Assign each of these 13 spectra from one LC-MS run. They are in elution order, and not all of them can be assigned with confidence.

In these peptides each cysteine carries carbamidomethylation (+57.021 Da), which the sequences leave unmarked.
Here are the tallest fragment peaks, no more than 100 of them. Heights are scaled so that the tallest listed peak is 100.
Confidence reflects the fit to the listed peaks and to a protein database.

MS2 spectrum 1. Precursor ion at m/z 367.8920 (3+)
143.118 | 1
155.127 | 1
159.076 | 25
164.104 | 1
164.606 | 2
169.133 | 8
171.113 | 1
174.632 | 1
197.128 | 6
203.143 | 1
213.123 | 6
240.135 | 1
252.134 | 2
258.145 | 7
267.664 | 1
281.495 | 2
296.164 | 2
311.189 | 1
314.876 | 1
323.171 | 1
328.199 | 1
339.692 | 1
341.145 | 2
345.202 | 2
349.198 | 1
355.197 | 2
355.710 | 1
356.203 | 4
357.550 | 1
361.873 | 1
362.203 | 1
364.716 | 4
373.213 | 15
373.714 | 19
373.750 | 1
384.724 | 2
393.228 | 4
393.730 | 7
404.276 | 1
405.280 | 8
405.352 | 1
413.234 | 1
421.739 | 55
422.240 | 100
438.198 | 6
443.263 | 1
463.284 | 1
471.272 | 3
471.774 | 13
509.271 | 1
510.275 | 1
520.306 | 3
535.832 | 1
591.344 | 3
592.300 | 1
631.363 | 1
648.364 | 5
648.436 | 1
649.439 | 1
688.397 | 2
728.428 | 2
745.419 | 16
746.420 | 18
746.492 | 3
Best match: none found
Measured neutral mass: 1100.654 Da

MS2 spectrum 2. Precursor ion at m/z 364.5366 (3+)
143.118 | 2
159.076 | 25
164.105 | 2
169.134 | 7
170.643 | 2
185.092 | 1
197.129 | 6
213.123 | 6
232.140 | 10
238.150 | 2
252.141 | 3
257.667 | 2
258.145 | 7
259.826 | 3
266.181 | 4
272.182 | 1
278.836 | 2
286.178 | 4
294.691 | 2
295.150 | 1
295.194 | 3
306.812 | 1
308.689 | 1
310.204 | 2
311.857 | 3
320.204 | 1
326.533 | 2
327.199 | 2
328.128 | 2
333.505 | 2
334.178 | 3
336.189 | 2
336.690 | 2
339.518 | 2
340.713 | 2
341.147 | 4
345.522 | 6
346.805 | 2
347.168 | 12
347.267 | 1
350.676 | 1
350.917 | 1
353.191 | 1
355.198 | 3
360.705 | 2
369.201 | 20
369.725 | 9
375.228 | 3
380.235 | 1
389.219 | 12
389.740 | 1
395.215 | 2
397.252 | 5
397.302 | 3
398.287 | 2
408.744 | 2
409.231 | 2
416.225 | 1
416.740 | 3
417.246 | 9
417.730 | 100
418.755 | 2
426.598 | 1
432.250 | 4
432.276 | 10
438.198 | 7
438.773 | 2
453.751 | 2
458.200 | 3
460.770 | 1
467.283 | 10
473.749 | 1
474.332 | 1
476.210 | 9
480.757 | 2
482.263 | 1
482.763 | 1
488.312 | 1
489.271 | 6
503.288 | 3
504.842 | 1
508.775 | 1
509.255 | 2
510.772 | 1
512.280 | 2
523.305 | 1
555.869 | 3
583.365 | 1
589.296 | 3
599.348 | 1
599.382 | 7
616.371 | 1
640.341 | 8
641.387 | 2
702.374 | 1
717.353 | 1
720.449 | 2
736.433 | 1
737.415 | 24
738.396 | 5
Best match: unknown
Measured neutral mass: 1090.588 Da

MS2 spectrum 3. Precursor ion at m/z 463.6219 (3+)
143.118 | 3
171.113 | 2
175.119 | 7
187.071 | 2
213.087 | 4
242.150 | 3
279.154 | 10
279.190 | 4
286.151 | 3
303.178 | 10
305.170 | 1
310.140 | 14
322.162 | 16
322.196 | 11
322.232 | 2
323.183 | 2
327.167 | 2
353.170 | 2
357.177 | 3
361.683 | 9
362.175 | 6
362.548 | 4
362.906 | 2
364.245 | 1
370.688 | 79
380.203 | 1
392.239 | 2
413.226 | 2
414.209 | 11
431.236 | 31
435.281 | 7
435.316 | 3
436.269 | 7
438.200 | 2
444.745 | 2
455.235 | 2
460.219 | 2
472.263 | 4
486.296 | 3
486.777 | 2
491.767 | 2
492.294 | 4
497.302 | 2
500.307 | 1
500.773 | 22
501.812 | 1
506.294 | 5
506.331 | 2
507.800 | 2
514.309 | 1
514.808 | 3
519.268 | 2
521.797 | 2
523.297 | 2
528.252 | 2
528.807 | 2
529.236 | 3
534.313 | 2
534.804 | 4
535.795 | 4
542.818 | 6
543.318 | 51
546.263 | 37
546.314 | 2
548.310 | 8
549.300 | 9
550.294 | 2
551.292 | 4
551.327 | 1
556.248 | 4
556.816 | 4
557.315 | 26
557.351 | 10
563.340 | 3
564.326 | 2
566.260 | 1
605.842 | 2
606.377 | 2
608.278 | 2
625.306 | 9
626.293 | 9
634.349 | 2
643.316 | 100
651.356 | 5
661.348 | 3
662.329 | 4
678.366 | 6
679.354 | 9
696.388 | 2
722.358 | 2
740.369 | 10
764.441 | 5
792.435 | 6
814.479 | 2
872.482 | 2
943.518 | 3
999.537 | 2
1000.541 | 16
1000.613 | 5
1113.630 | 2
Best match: unidentified
Measured neutral mass: 1387.844 Da

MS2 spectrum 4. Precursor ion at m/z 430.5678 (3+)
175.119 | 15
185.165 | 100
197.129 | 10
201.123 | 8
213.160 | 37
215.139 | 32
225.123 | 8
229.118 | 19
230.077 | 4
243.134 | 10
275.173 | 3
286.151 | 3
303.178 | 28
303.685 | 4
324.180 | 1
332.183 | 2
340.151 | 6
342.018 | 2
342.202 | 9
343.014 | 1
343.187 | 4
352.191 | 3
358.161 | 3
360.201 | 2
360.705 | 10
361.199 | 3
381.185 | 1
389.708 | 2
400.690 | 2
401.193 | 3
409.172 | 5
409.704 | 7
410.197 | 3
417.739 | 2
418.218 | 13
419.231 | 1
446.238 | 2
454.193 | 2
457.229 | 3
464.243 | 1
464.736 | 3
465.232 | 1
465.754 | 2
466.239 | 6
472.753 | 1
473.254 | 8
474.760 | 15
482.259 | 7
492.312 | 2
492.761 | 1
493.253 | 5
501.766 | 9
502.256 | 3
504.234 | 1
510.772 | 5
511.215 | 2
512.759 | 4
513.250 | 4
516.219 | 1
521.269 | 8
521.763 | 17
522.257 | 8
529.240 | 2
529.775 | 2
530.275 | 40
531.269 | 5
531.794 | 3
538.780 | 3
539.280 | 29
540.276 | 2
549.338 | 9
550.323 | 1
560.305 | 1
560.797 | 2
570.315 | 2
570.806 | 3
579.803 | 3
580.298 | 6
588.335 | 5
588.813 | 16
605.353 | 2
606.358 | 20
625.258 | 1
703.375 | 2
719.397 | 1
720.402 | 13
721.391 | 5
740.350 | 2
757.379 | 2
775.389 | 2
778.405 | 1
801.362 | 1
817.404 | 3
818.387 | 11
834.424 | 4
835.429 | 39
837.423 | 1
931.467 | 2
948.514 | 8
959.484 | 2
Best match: no confident match
Measured neutral mass: 1288.682 Da

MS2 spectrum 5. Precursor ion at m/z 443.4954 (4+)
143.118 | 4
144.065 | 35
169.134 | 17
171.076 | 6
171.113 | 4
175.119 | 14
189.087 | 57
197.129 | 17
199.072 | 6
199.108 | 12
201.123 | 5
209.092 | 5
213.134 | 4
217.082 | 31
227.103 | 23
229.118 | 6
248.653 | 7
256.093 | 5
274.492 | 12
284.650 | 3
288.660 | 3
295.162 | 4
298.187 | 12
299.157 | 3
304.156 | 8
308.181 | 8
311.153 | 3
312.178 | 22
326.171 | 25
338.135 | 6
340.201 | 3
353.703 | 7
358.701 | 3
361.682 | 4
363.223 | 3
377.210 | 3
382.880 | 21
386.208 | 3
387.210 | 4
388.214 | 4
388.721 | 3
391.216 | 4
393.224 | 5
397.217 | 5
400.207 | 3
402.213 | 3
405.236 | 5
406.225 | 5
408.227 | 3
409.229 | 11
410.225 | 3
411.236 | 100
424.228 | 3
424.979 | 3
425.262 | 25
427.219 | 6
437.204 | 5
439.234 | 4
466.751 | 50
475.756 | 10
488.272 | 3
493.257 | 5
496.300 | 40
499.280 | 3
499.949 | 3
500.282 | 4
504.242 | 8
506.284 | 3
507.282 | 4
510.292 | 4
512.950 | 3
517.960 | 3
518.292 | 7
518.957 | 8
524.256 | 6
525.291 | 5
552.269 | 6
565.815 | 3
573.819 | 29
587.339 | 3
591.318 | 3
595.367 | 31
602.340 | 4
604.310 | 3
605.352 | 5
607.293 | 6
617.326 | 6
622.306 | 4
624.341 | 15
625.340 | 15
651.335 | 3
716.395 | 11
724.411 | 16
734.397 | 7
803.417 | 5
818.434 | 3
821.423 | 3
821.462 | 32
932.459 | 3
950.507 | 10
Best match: unassigned
Measured neutral mass: 1769.952 Da

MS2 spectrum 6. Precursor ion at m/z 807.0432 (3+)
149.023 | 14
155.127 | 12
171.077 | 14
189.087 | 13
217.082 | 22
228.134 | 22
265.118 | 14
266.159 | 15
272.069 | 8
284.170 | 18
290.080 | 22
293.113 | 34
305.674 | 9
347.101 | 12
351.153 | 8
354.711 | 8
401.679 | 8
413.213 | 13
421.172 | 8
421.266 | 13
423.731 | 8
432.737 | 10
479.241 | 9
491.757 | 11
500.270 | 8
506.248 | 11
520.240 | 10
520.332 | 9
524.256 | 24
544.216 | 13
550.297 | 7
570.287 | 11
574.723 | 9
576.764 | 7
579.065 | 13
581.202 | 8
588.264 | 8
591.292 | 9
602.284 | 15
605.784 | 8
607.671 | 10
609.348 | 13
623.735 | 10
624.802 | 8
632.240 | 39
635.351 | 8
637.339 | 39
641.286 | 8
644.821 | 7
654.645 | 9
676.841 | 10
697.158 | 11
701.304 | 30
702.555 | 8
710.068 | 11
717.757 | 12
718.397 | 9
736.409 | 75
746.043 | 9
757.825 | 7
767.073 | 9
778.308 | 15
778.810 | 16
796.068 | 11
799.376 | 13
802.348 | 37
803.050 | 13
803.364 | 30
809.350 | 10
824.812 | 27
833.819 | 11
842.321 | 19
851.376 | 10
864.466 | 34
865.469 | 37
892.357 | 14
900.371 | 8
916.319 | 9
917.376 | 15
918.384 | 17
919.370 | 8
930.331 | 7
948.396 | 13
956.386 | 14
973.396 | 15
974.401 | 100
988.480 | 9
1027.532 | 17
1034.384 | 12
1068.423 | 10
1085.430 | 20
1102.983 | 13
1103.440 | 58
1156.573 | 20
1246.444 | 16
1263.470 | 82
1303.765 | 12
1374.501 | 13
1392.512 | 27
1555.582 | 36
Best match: none found
Measured neutral mass: 2418.108 Da

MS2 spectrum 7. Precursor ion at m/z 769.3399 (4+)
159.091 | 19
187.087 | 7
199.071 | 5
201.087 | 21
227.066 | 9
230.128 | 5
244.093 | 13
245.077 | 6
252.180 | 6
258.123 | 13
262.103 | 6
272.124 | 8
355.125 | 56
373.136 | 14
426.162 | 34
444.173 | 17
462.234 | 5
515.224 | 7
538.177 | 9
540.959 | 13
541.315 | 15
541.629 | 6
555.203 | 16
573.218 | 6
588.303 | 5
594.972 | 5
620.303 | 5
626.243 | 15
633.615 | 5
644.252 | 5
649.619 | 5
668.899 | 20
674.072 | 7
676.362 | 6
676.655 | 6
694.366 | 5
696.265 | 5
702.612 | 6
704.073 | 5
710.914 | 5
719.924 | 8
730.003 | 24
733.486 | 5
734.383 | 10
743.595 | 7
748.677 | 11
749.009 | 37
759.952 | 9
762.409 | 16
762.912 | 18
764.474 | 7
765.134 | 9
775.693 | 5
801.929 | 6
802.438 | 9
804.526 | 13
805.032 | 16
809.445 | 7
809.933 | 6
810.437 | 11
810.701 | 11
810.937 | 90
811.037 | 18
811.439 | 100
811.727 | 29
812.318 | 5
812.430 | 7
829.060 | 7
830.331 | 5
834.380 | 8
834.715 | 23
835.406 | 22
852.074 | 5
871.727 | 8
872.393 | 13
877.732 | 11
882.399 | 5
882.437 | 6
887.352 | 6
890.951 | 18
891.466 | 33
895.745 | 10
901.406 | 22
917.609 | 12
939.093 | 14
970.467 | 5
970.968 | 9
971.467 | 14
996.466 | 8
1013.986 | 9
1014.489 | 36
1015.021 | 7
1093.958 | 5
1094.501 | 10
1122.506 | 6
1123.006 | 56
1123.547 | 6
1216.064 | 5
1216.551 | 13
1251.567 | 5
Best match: EDQAEAWGCSCCPPETKHQ[Deamidated]ALSGTPKK picked at isotope +1
Confidence in the match: 75%
Measured neutral mass: 3073.330 Da (M+1 peak)
Peak assignments: 159.091 W immonium | 227.066 b2-H2O | 245.077 b2 | 272.124 internal AEA | 355.125 b3-H2O | 373.136 b3 | 426.162 b4-H2O | 444.173 b4 | 555.203 b5-H2O | 573.218 b5 | 626.243 b6-H2O | 644.252 b6 | 748.677 y20+++ | 749.009 y20+++ isotope | 801.929 y15-NH3++ | 802.438 y15-NH3++ isotope | 810.437 y15++ | 810.701 y21+++ | 810.937 y15++ isotope | 811.037 y21+++ isotope | 811.439 y15++ 2nd isotope | 812.318 b7-H2O | 830.331 b7 | 834.380 y22+++ | 834.715 y22+++ isotope | 887.352 b8 | 970.467 y17++ | 970.968 y17++ isotope | 971.467 y17++ 2nd isotope | 1013.986 y18++ | 1014.489 y18++ isotope | 1122.506 y20++ | 1123.006 y20++ isotope

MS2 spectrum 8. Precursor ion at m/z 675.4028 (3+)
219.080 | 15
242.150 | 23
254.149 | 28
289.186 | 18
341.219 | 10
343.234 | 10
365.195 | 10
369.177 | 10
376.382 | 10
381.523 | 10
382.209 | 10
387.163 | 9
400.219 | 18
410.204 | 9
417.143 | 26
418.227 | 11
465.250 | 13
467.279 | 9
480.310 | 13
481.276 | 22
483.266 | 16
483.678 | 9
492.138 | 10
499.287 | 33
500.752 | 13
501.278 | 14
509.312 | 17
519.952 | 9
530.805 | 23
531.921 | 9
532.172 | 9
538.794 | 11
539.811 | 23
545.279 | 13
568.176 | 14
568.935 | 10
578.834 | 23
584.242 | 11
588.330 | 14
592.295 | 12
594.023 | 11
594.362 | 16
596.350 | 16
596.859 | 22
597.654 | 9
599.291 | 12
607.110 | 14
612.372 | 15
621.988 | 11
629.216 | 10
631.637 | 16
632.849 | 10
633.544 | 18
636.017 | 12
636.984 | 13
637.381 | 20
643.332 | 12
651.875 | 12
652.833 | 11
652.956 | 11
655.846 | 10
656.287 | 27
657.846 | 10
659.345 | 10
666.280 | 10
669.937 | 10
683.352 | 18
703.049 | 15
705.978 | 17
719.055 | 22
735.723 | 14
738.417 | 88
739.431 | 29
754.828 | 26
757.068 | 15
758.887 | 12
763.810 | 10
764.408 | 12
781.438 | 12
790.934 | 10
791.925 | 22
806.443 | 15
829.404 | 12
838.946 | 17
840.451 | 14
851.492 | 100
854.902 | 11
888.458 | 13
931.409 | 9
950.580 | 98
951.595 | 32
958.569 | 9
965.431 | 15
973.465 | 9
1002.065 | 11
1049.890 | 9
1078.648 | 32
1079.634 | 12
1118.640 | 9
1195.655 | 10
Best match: unidentified
Measured neutral mass: 2023.187 Da

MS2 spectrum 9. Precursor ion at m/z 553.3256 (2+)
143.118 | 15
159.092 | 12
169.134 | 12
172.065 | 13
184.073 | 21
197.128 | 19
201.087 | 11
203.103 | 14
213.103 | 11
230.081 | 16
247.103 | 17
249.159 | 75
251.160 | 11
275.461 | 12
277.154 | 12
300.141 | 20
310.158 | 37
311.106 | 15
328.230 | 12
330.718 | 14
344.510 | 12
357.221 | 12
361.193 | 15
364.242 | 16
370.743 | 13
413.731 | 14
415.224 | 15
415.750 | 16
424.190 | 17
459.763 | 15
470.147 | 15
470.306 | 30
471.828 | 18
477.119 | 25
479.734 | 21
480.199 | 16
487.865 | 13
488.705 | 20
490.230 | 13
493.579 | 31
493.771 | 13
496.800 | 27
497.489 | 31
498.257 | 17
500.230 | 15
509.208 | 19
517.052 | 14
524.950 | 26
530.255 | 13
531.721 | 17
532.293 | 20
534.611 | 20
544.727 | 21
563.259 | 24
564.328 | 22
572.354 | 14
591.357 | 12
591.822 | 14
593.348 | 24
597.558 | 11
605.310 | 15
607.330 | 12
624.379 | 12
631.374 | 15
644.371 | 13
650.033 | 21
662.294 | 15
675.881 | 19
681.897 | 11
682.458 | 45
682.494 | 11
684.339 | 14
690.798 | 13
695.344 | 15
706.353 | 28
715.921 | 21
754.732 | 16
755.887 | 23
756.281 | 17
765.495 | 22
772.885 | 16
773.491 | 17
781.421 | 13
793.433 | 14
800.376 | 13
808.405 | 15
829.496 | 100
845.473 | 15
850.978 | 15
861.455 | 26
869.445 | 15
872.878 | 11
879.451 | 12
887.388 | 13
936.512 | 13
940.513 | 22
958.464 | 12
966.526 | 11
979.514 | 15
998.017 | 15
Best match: none found
Measured neutral mass: 1104.637 Da

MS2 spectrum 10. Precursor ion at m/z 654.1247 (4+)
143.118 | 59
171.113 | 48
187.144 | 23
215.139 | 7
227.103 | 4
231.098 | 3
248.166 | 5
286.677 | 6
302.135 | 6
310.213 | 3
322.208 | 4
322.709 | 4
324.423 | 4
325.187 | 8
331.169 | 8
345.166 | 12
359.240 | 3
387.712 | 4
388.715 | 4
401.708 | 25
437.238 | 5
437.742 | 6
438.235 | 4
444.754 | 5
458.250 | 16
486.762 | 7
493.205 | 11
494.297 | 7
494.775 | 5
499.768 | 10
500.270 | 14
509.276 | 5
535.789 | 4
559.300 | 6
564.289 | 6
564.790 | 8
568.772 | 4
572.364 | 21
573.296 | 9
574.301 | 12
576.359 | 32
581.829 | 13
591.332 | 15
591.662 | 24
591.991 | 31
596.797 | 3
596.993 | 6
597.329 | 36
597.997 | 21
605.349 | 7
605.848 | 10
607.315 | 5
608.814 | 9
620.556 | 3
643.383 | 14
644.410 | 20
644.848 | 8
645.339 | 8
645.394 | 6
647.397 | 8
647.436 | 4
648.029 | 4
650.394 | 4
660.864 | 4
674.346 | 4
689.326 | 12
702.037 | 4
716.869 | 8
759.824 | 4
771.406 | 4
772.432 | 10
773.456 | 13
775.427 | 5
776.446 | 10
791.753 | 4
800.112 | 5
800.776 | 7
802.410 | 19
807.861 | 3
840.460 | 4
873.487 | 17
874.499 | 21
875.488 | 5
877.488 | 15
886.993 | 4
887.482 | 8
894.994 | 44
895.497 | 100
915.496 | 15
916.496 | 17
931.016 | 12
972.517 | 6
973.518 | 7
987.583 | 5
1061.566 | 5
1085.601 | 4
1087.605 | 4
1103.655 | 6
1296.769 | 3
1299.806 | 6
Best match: no peptide assigned
Measured neutral mass: 2612.470 Da

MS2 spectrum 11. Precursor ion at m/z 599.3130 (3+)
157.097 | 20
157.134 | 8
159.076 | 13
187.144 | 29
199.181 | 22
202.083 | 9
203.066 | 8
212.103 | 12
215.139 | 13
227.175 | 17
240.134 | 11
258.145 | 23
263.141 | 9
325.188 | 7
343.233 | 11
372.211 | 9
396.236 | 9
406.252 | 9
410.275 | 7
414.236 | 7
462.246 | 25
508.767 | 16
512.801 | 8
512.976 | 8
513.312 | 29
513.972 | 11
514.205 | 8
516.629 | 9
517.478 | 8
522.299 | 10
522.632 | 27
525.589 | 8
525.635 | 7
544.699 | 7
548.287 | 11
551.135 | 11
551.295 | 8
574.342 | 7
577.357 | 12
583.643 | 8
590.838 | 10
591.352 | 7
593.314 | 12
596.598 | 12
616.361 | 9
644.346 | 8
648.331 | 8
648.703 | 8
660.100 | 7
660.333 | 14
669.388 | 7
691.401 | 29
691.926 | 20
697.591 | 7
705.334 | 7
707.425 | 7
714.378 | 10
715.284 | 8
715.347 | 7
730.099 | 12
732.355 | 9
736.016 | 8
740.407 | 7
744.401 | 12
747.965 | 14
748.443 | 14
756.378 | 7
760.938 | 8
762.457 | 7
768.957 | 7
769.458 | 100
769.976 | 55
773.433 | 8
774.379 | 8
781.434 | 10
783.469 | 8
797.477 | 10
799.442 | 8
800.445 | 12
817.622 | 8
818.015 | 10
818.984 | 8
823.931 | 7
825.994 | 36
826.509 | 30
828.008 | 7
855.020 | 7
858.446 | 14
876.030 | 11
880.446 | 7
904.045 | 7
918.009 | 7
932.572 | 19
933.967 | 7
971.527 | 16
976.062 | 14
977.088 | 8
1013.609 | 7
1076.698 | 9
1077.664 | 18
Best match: not identified
Measured neutral mass: 1794.917 Da

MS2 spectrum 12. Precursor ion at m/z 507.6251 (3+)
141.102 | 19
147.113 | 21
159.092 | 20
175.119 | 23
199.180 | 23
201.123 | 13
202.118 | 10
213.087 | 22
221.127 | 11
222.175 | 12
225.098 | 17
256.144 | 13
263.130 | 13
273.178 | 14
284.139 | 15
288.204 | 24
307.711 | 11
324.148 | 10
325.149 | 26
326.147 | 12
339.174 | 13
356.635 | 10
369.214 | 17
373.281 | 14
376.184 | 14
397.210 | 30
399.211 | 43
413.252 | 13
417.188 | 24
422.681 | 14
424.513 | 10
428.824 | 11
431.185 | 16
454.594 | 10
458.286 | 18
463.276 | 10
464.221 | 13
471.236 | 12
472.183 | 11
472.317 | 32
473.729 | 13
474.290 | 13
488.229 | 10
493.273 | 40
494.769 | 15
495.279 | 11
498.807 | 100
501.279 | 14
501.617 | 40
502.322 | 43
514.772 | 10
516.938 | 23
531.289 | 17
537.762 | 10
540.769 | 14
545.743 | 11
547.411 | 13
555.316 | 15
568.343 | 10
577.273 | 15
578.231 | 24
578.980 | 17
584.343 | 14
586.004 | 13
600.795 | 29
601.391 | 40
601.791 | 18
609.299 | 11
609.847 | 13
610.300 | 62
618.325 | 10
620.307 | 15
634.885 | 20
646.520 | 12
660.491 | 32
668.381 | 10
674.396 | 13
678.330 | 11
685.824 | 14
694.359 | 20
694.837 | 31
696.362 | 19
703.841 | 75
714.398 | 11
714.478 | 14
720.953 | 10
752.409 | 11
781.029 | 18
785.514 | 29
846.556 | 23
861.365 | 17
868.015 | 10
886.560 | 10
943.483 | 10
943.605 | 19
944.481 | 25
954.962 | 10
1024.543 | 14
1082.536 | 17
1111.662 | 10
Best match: no confident match
Measured neutral mass: 1519.853 Da

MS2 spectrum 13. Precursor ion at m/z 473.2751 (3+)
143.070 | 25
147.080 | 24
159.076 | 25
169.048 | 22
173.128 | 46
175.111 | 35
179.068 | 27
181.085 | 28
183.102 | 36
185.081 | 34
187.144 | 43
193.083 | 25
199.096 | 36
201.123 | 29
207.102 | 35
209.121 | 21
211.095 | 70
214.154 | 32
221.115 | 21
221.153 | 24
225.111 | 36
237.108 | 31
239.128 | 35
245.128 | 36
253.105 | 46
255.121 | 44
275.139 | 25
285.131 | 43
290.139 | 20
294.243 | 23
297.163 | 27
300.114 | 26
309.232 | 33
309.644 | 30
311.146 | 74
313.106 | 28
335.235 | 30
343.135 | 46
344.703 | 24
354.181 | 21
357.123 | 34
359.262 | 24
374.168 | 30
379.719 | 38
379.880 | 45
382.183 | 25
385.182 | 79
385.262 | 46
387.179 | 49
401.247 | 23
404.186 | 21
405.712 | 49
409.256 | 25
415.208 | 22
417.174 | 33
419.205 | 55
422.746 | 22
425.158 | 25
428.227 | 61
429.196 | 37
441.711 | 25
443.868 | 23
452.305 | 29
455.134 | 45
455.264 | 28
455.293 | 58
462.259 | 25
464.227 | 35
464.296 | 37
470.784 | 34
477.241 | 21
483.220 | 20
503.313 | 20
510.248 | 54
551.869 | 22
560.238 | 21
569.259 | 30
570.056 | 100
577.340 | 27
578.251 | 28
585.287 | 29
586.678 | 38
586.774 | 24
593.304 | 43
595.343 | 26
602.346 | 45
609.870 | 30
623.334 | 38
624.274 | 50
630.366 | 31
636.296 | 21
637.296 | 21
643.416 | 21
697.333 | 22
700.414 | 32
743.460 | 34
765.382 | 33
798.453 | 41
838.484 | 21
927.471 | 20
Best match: no peptide assigned
Measured neutral mass: 1416.803 Da

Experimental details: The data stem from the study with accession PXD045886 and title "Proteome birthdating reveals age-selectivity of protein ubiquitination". The material is from Homo sapiens. The study develops proteome birthdating, which barcodes proteins by their time of synthesis with NeuCode isotopic lysine labels, to measure turnover and the age distribution of ubiquitinated proteins in human cells. These two runs are vehicle (DMSO) treated replicates. The sample: treatment: vehicle (DMSO). Enzyme used for proteolysis: trypsin. MS/MS on Orbitrap Fusion Lumos, fragmentation by HCD.